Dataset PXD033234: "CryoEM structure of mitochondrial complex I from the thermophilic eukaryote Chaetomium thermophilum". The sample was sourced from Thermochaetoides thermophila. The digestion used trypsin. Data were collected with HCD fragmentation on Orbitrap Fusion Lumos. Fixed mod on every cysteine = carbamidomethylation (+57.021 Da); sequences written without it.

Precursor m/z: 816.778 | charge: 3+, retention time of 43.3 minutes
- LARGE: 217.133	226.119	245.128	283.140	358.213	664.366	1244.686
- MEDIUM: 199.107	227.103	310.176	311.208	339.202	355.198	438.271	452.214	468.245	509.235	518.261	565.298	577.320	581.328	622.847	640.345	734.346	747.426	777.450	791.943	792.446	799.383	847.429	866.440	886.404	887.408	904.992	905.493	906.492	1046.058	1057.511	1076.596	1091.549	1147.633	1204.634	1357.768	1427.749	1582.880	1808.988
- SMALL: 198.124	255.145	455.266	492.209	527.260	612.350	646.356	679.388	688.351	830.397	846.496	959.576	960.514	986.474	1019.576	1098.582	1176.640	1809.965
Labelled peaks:
- 310.18: y2 +YK
- 438.27: y3 +K
- 664.37: y5 +PE
- 777.45: y6 +I
- 906.49: y7 +E
- 1019.58: y8 +I
- 1076.60: y9 +G
- 1147.63: y10 +A
- 1244.69: y11 +P
- 622.85: y11^2
- 1357.77: y12 +L
- 679.39: y12^2
- 1582.88: y14 +PQ
- 791.94: y14^2
- 1808.99: y16 +PE
- 904.99: y16^2
- 1046.06: y19^2 +PGQ
- 245.13: b2 +PF
- 358.21: b3 +I
- 455.27: b4 +P
- 640.35: b6 +GQ
- 866.44: b8 +PE
- 1091.55: b10 +PQ
- 1204.63: b11 +L
- 646.36: y5-H2O
- 960.51: y17-NH3^2
- 217.13: a2
- 612.35: a6
- 1176.64: a11
- 198.12: QP-CO internal
- 199.11: PE-CO internal
- 226.12: QP internal
- 227.10: PE internal
- 283.14: PGQ internal
- 339.20: PQL internal
- 355.20: PEK internal
- 452.21: QPEP internal
- 468.25: EPQL internal
- 509.24: PGQPE internal
- 518.26: PEKY internal
- 565.30: PEPQL internal
- 581.33: PAGIEI internal
- 792.45: y14^2 iso1
- 905.49: y16^2 iso1
Ranking:
  PFIPGQPEPQLPAGIEIPEKYK | very high
Chemical formula: C116H178N26O32
Monoisotopic mass: 2447.3100 Da
Explained intensity: 84%
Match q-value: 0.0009
Neutral mass: 2447.312 Da